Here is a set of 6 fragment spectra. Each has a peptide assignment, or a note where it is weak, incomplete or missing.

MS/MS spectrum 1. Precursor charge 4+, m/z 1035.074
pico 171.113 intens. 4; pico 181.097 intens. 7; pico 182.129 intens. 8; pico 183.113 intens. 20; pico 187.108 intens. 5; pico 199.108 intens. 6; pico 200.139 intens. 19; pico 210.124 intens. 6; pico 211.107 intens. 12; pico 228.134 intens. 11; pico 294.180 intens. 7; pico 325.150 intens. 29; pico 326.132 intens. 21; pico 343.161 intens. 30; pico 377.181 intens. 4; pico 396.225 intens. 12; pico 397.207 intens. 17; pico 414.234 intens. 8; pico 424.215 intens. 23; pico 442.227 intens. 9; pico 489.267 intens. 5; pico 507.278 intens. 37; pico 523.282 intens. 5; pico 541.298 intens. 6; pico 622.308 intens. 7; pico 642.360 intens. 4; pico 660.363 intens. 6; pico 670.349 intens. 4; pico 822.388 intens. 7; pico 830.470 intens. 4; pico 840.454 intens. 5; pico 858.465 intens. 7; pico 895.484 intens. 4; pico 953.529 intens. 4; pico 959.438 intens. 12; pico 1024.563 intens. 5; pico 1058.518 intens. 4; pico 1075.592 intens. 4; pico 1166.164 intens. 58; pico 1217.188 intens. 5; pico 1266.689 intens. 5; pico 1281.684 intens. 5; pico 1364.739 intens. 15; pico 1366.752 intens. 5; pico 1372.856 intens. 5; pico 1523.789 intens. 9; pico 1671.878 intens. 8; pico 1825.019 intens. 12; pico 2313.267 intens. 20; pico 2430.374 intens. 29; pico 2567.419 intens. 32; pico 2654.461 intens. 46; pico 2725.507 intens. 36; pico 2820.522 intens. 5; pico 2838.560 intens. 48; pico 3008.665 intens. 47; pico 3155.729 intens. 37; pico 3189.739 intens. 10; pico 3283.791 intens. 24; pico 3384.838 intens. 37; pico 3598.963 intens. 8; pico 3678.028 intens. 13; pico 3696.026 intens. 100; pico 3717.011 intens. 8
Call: QVDVPTLTGAFGILASHVPTLQVLRPGLVVVHAEDGTTTK, 0.99
Theoretical neutral mass: 4136.2634 Da
Share of listed intensity explained: 82%
Measured neutral mass: 4136.267 Da
Fragment matches: GI internal 171.113; PT-H2O internal 181.097; PT internal 199.108; a2 200.139; b2-H2O 210.124; b2-NH3 211.107; b2 228.134; b3-H2O 325.150; b3-NH3 326.132; b3 343.161; TGAF internal 377.181; a4 414.234; b4-H2O 424.215; b4 442.227; y5-H2O 489.267; y5 507.278; PTLTGA internal 541.298; y6 622.308; y8 822.388; y16++ 840.454; b18-NH3++ 895.484; y9 959.438; y10 1058.518; y22++ 1166.164; b13-H2O 1281.684; y15 1523.789; y22-H2O 2313.267; y23 2430.374; y24 2567.419; y25 2654.461; y26 2725.507; y27-H2O 2820.522; y27 2838.560; y29 3008.665; y30 3155.729; y32 3283.791; y33 3384.838; y35 3598.963; y36-H2O 3678.028; y36 3696.026

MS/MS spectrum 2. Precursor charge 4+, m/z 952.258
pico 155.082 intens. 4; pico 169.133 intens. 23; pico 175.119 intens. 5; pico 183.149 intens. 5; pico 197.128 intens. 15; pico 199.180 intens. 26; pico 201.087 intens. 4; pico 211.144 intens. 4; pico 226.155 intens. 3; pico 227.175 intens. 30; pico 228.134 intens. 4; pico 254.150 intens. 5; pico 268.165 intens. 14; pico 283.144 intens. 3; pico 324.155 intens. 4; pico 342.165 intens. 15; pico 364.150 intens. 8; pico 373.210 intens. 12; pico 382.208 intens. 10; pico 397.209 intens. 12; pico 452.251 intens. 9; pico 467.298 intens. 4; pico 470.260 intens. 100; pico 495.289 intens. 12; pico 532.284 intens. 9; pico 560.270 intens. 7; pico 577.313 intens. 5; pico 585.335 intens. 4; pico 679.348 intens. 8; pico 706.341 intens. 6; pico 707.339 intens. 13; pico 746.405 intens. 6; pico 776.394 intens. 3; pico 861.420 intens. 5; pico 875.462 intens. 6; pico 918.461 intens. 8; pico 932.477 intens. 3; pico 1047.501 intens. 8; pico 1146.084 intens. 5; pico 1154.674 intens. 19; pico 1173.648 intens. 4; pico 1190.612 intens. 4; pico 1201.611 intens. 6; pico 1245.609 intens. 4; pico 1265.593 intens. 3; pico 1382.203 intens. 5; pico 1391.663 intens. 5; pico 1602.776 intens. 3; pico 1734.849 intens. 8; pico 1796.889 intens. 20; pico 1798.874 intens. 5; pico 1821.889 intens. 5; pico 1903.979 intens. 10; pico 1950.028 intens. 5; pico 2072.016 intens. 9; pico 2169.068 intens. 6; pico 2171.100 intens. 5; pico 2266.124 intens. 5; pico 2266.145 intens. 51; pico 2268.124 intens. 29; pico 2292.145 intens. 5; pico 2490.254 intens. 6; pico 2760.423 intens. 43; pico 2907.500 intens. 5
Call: LLLPVAEYFPGVQLPPHLSPFVSEKEGDYIPPEK, 0.90
Theoretical neutral mass: 3805.0019 Da
Share of listed intensity explained: 71%
Measured neutral mass: 3805.003 Da
Fragment matches: PG internal 155.082; PV-CO internal 169.133; LP-CO internal 183.149; PV internal 197.128; a2 199.180; AE internal 201.087; LP internal 211.144; b2 227.175; VQ internal 228.134; PGV internal 254.150; PVA internal 268.165; PPE internal 324.155; AEY internal 364.150; y3 373.210; PGVQ internal 382.208; PVAE internal 397.209; y4-H2O 452.251; y4 470.260; PGVQL internal 495.289; PPHLS internal 532.284; PVAEY internal 560.270; PVAEYF internal 707.339; y6 746.405; y7 861.420; y8 918.461; y9 1047.501; y22-NH3++ 1245.609; y12 1391.663; y15 1734.849; y16 1821.889; y18 2072.016; y19 2169.068; y20 2266.145; y22-NH3 2490.254; y25 2760.423; y26 2907.500

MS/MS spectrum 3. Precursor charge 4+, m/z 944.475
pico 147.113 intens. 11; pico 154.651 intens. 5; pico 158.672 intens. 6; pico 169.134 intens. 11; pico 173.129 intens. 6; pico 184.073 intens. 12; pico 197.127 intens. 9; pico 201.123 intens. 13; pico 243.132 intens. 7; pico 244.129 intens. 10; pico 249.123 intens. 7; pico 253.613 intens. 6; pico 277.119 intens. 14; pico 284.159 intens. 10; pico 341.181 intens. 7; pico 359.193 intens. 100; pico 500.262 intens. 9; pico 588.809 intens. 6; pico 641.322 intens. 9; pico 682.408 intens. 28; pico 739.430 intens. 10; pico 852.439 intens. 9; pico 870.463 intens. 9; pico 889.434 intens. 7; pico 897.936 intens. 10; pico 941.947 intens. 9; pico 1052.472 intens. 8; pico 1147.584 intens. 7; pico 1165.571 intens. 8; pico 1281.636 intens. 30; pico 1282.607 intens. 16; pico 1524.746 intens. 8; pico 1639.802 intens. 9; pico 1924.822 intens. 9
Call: ISPVASALETTFEVISTFSGVDLEGGTC(cam)SHPLIPDK, 0.60; else something else, 0.40
Measured neutral mass: 3773.871 Da
Fragment matches: y1 147.113; PV-CO internal 169.134; a2 173.129; PV internal 197.127; b2 201.123; LE internal 243.132; y2-H2O 244.129; TF internal 249.123; FE internal 277.119; SPV internal 284.159; y3-H2O 341.181; y3 359.193; y12++ 641.322; y6 682.408; b8 739.430; y17-NH3++ 889.434; y17++ 897.936; y22++ 1165.571; y12 1281.636

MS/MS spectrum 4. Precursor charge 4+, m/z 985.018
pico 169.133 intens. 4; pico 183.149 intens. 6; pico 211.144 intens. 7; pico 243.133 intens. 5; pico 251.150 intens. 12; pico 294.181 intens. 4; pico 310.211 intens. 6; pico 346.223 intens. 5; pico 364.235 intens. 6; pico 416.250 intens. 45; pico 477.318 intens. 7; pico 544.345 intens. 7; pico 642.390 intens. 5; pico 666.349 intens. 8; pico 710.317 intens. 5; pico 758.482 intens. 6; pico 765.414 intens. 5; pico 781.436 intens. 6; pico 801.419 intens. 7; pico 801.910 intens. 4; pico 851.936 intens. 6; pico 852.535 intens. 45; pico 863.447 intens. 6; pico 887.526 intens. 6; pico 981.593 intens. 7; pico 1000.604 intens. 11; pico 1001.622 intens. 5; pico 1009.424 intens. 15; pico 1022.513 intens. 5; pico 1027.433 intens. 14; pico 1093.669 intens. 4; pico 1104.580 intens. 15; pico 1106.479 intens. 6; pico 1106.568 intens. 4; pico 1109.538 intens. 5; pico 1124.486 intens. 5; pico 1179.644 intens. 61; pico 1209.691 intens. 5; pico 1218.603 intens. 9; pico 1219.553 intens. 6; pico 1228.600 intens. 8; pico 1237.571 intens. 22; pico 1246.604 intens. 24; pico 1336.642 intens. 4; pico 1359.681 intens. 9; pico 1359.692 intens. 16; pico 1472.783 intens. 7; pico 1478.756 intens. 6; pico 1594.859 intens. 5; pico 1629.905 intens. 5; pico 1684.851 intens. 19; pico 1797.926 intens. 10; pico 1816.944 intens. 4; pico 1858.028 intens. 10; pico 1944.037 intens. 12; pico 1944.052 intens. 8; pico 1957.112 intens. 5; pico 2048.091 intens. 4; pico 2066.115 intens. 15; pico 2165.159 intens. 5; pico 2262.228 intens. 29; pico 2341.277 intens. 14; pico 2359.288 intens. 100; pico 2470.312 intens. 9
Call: AFGFSEASETPLVLEPPVGSVEVQESHILETLKPATK, 0.90
Theoretical neutral mass: 3936.0408 Da
Share of listed intensity explained: 50%
Measured neutral mass: 3936.043 Da
Fragment matches: PL-CO internal 183.149; PL internal 211.144; LE internal 243.133; HI internal 251.150; PPV internal 294.181; PLV internal 310.211; HIL internal 364.235; y4 416.250; y5 544.345; b7 710.317; y7 758.482; y8 887.526; y9 1000.604; b10-H2O 1009.424; b10 1027.433; b11-H2O 1106.479; b11 1124.486; b12-H2O 1219.553; b12 1237.571; b13 1336.642; y14 1594.859; y19-H2O 2048.091; y19 2066.115; y20 2165.159; y21 2262.228; y22-H2O 2341.277; y22 2359.288; y23-H2O 2470.312

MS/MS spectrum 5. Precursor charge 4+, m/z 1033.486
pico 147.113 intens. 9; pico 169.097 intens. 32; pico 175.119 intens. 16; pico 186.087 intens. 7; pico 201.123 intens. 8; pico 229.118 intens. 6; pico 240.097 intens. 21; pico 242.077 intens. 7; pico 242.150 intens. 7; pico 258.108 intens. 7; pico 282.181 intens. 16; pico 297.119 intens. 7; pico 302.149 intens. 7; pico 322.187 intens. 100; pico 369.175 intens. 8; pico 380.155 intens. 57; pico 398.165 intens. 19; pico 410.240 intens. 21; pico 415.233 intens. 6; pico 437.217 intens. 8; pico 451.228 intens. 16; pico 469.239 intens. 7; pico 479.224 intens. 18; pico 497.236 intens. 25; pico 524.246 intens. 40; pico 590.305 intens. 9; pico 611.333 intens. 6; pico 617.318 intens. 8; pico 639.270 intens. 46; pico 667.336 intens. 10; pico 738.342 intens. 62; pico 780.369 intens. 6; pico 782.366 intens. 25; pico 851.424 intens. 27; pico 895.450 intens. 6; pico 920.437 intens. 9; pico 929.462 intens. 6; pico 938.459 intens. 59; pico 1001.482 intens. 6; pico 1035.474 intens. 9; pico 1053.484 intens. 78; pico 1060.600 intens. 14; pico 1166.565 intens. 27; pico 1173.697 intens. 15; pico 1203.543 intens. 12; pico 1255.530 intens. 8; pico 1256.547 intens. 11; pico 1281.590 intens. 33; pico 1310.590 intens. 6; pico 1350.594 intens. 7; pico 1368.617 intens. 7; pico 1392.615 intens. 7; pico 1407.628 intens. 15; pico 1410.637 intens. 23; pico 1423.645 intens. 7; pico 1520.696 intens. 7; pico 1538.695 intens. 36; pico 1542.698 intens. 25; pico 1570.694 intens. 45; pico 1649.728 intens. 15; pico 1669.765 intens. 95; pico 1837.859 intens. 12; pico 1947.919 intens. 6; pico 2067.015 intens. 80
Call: EQGTVPGFIGFGTSHSDFGYVPAIQGAEDIDSLVDSDFR, 0.90
Theoretical neutral mass: 4129.9181 Da
Share of listed intensity explained: 58%
Measured neutral mass: 4129.915 Da
Fragment matches: PA internal 169.097; y1 175.119; QG internal 186.087; TV internal 201.123; DI internal 229.118; b2-H2O 240.097; IQ internal 242.150; b2 258.108; PAI internal 282.181; b3-H2O 297.119; PGF internal 302.149; y2 322.187; b4-H2O 398.165; PAIQ internal 410.240; PGFI internal 415.233; y3 437.217; b5-H2O 497.236; y4 524.246; y5 639.270; y6 738.342; y7 851.424; y8 938.459; y9-H2O 1035.474; y9 1053.484; y10 1166.565; y11 1281.590; y25-NH3++ 1368.617; y12-H2O 1392.615; y12 1410.637; y14-H2O 1520.696; y14 1538.695; y15-NH3 1649.728; y18 1947.919

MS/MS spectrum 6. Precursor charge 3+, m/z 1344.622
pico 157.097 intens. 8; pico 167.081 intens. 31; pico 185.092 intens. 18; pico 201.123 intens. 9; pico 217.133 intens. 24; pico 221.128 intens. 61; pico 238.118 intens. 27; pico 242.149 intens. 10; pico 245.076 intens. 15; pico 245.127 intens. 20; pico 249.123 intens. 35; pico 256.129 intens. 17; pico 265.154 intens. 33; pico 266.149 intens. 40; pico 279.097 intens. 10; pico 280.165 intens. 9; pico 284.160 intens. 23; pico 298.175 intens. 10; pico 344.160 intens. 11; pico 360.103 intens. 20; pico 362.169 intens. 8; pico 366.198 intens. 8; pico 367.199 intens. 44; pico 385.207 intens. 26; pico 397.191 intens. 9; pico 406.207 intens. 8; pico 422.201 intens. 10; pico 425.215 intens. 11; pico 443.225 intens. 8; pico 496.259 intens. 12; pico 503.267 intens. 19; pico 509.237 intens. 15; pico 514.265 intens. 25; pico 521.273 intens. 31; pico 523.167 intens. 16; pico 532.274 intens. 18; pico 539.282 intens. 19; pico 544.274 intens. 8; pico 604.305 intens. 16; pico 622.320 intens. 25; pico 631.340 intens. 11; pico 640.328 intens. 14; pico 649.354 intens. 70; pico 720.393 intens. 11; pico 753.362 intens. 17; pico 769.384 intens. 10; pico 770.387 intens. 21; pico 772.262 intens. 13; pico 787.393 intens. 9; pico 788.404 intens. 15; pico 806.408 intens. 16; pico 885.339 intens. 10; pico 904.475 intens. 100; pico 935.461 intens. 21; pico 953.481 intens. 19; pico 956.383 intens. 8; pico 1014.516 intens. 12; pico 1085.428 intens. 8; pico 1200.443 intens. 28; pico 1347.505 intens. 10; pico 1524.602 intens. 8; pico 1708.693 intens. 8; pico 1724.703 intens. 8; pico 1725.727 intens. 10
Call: SLPFPTYFPDGDEEELAEDLYDEDVLQPSAPSVTFV, 0.90
Theoretical neutral mass: 4030.8412 Da
Share of listed intensity explained: 50%
Measured neutral mass: 4030.844 Da
Fragment matches: b2 201.123; PSA-H2O internal 238.118; PSA internal 256.129; y2 265.154; PSV-H2O internal 266.149; b3-H2O 280.165; PSV internal 284.160; b3 298.175; PTY-H2O internal 344.160; DED internal 360.103; PTY internal 362.169; y3 366.198; PSVT internal 385.207; PFPT internal 443.225; FPTY internal 509.237; YDED internal 523.167; PSVTF internal 532.274; PSAPSV internal 539.282; y6-H2O 631.340; y6 649.354; y7 720.393; PFPTYF internal 753.362; b7-H2O 788.404; b7 806.408; y9 904.475; b8-H2O 935.461; b8 953.481; y10-H2O 1014.516

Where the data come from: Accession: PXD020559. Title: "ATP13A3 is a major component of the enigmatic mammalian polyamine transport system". Source species: Cricetulus griseus. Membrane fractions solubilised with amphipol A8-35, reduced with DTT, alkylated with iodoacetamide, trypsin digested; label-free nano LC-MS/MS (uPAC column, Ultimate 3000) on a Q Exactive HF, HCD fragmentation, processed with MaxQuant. The proteins had been digested by trypsin. Measured on Q Exactive HF. Where isotope peaks gave a fragment's charge, it was converted to its singly charged m/z.